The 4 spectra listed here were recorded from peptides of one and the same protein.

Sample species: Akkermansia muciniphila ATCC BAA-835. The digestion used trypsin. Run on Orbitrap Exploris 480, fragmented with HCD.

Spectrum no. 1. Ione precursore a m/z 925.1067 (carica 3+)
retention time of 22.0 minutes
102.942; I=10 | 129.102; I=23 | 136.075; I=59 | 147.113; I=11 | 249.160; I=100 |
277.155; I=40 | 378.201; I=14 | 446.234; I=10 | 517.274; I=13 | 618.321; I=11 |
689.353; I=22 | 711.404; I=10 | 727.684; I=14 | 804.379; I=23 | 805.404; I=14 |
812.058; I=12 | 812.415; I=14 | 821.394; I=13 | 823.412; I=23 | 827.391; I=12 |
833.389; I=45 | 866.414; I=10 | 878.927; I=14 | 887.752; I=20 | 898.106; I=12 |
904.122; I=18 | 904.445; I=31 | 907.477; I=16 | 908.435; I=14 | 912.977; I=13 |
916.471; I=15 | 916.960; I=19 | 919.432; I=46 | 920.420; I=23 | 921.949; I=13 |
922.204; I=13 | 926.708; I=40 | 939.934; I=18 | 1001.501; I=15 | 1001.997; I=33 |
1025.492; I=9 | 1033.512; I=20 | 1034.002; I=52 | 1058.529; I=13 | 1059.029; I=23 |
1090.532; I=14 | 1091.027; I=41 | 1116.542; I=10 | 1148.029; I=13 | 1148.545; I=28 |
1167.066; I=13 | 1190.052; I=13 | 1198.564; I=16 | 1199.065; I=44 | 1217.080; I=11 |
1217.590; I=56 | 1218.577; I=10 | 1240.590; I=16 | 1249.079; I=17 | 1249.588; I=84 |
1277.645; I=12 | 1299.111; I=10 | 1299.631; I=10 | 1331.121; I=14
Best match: LYTTDNPNVLRM[Oxidation]EYKDDATAGNGAK
Confidence in the match: 99%
Other contenders: nothing close
Peaks accounted for:
249.160 a2
136.075 Imm-Y
919.432 b8
1199.065 y22++ iso1
277.155 b2
1001.997 y19-CH4SO++ iso1
129.102 y1-H2O
804.379 y9
1059.029 y20-CH4SO++ iso1
689.353 y8
1033.512 y19++
1249.079 y23++
1198.564 y22++
1240.590 y23-NH3++
1001.501 y19-CH4SO++
1090.532 y20++
378.201 b3
1148.029 y21++
1058.529 y20-CH4SO++
1190.052 y22-NH3++
517.274 y6
147.113 y1
1217.080 y23-CH4SO++
618.321 y7
446.234 y5

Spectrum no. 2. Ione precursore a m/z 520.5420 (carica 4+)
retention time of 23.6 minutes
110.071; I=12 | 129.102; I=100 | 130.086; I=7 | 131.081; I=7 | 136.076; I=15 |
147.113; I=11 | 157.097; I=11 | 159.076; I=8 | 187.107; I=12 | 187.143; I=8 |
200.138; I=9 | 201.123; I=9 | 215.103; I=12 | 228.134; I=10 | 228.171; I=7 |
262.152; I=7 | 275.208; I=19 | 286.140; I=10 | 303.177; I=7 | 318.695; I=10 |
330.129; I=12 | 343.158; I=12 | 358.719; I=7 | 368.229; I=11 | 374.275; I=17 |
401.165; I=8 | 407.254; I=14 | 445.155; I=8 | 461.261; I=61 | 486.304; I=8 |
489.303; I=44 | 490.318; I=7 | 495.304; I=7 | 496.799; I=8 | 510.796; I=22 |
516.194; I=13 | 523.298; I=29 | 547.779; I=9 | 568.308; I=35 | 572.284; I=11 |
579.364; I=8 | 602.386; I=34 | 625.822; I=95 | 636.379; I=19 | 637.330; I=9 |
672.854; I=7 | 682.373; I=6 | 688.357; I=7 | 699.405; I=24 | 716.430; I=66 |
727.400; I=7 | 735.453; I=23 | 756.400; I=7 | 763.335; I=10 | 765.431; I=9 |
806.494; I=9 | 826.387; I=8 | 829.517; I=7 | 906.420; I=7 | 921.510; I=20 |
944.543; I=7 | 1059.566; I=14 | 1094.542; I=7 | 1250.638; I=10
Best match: GVKTHLVADVDDINIDVKK
Confidence in the match: 99%
Other contenders: nothing close
Peaks accounted for:
129.102 a2
625.822 b12++
716.430 y6
461.261 b9++
489.303 y4
568.308 b11++
602.386 y5
523.298 b5
699.405 y6-NH3
735.453 b7
510.796 b10++
921.510 b9
636.379 b6
275.208 y2
374.275 y3
1059.566 y9
187.107 int DV-CO
330.129 int DVD
110.071 Imm-H
343.158 int DIN
215.103 int DV
147.113 y1
368.229 b7++
157.097 b2
318.695 b6++
1250.638 b12
286.140 int VAD
228.134 int IN
806.494 b8
637.330 y11++
200.138 int IN-CO
401.165 int ADVD
445.155 int DVDD
672.854 y12++
358.719 y6++
944.543 y8
262.152 b5++
228.171 int VK
130.086 y1-NH3
829.517 y7
495.304 a5

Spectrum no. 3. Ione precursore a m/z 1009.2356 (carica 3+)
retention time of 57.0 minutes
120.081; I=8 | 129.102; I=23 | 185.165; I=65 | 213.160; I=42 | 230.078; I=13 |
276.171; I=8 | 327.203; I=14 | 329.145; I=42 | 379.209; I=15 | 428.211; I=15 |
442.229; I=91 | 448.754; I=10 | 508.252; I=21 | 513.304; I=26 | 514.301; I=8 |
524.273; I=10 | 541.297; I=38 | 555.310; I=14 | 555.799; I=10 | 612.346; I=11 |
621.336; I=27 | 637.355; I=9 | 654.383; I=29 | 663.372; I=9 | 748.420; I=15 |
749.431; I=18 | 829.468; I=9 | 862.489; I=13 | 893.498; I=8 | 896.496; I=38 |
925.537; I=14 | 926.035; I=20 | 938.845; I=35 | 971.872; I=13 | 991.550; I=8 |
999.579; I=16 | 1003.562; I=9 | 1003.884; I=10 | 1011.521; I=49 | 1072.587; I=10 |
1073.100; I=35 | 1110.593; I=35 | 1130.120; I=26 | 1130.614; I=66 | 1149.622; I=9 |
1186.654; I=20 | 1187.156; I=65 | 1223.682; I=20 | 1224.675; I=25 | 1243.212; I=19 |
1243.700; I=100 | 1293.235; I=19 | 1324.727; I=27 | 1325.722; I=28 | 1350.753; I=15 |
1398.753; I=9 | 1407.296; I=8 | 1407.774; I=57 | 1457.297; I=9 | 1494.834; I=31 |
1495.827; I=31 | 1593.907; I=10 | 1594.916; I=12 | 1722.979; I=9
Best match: IVNDVLIDFFKQVGLTLVDFKIEFGR
Confidence in the match: 99%
Other contenders: nothing close
Peaks accounted for:
442.229 b4
1130.614 b20-NH3++
185.165 a2
1011.521 y8
213.160 b2
329.145 int VND
541.297 b5
896.496 y7
1110.593 y9
1495.827 y13 iso1
1494.834 y13
654.383 b6
1325.722 y11 iso1
1324.727 y11
621.336 y5
513.304 a5
1130.120 y19++
508.252 y4
1223.682 y10
926.035 y16++ iso1
1186.654 y20++
1243.212 y21++
749.431 y6
999.579 b18-NH3++
379.209 y3
925.537 y16++
327.203 b3
230.078 int ND
1594.916 y14 iso1
612.346 y10++
448.754 y7++
1072.587 y18++
1593.907 y14
524.273 b5-NH3
555.799 y9++
1003.562 parent-NH3+++
637.355 b6-NH3
1398.753 y24-NH3++
276.171 int FK
893.498 b16-NH3++
120.081 Imm-F

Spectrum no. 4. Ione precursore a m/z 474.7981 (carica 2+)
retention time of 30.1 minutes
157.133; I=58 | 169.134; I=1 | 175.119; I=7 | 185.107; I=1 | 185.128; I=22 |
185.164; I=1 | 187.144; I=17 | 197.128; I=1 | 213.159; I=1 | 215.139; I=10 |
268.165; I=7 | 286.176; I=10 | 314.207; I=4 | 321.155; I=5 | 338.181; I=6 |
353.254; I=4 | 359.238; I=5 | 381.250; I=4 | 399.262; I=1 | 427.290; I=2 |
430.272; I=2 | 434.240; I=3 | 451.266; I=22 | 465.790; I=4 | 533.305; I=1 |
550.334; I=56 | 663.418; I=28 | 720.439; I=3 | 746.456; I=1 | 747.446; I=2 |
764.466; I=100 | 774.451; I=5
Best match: AITLVIYR
Confidence in the match: 99%
Other contenders: nothing close
Peaks accounted for:
764.466 y6
157.133 a2
550.334 y4
663.418 y5
451.266 y3
185.128 b2
187.144 int IT-CO
215.139 int IT
286.176 b3
268.165 b3-H2O
175.119 y1
338.181 y2
321.155 y2-NH3
314.207 int TLV
381.250 b4-H2O
465.790 parent-H2O++
434.240 y3-NH3
430.272 y7-H2O++
427.290 int ITLV
747.446 y6-NH3
213.159 int LV
746.456 y6-H2O
399.262 b4
197.128 int IT-H2O
185.164 int LV-CO
533.305 y4-NH3

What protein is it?
Phosphoribosylaminoimidazole-succinocarboxamide synthase (purC, B2UP00).

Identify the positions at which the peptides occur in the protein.
LYTTDNPNVLRMEYKDDATAGNGAK (12-36), AITLVIYR (49-56), GVKTHLVADVDDINIDVKK (62-80), IVNDVLIDFFKQVGLTLVDFKIEFGR (154-179).

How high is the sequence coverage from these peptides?
33% (78 of 236 residues).